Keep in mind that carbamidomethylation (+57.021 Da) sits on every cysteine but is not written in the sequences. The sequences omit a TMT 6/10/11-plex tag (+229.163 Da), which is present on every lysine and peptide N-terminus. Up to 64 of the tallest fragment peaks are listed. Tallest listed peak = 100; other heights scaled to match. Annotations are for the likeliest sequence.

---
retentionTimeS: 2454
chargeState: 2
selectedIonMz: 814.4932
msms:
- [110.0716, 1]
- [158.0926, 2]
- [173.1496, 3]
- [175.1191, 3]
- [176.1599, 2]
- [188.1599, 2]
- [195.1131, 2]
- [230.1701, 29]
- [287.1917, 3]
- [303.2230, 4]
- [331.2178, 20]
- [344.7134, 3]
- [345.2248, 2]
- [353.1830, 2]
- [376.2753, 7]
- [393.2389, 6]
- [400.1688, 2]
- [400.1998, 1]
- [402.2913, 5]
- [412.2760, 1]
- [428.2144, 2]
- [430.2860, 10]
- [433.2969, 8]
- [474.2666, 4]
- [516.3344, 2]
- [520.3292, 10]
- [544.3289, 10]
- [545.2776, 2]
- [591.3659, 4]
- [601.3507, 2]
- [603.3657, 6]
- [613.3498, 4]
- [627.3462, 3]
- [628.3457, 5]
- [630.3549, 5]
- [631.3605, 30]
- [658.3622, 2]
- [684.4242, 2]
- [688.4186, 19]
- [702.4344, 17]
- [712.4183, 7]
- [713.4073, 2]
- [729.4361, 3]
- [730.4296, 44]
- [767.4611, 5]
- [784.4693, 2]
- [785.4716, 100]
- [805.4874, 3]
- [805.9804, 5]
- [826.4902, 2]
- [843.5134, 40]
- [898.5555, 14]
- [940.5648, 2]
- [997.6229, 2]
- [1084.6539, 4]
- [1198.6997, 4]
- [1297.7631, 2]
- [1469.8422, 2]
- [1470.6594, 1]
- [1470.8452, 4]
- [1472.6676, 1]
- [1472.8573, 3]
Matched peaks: 376.2753 y1, 433.2969 y2, 520.3292 y3, 591.3659 y4, 688.4186 y5, 785.4716 y6, 393.2389 y6++, 898.5555 y7, 997.6229 y8, 1084.6539 y9, 1198.6997 y10, 1297.7631 y11, 331.2178 b1, 430.2860 b2, 544.3289 b3, 631.3605 b4, 730.4296 b5, 843.5134 b6, 940.5648 b7, 767.4611 y6-H2O, 412.2760 b2-H2O, 613.3498 b4-H2O, 712.4183 b5-H2O, 713.4073 b5-NH3, 826.4902 b6-NH3, 303.2230 a1, 402.2913 a2, 516.3344 a3, 603.3657 a4, 702.4344 a5, 805.4874 p-H2O++, 805.9804 p-NH3++, 195.1131 internal PP, 353.1830 internal PPAS, 230.1701 whole tag
Assignment: TVNSVLPPASGK (99%)
Theoretical neutral mass: 1626.9711 Da | Intensity explained: 87% | Bond coverage: 11 of 11 | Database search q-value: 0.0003 | Observed mass: 1626.972 Da

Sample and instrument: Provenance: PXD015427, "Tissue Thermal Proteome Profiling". organism=Rattus norvegicus. Proteolysis: trypsin. Which instrument and fragmentation? Q Exactive and HCD.